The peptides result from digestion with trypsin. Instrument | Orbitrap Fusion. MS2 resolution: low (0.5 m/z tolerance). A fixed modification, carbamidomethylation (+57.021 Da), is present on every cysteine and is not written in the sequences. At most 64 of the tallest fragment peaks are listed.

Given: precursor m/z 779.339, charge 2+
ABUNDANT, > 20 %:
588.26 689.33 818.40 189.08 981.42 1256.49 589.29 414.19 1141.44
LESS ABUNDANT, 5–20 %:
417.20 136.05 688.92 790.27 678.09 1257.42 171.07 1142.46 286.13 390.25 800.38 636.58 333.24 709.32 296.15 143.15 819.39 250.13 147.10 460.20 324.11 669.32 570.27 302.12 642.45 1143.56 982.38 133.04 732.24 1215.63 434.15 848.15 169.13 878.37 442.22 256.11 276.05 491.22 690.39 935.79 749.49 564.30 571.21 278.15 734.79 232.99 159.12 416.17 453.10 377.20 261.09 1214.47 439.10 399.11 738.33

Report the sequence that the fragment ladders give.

The neutral mass of the precursor (m/z 779.339, 2+) is 1556.663 Da.

y fragments, read from the C-terminus, starting with one water and one proton (19.018):
y1 147.10: +128.08 = K/Q
y2 333.24: +186.14 = W
y3 390.25: +57.01 = G
y4 491.22: +100.97 = T
y5 588.26: +97.04 = P
y6 689.33: +101.07 = T
y7 818.40: +129.07 = E
y8 981.42: +163.02 = Y
y9 1141.44: +160.02 = C(+57.02)
y10 1256.49: +115.05 = D
What is left from the last y ion to MH+: 301.18 = a gap consistent with D + W

In the b series, reading runs from the N-terminus and begins at a proton (1.007):
b2 189.08: +188.07 = a gap consistent with G + M, or S + T
b3 302.12: +113.04 = L/I
b4 417.20: +115.08 = D

That gives [188.07]LDCYETPTGW(K/Q); these steps do not settle the rest. I and L are not distinguished.

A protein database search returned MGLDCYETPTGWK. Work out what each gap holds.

- MG: calculated 188.062, observed 188.07
Its calculated mass is 1556.664 Da, and the precursor gives 1556.663.

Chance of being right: 0.99
Fragment ions:
ion	m/z
imm Y	136.05
y1	147.10
imm W	159.12
b2-H2O	171.07
b2	189.08
b3	302.12
y2	333.24
y3	390.25
b4-H2O	399.11
b4	417.20
y4	491.22
y5-H2O	570.27
y5	588.26
y5 isotope	589.29
y6	689.33
y6 isotope	690.39
y7-H2O	800.38
y7	818.40
y7 isotope	819.39
y8	981.42
y8 isotope	982.38
y9	1141.44
y9 isotope	1142.46
y10	1256.49
y10 isotope	1257.42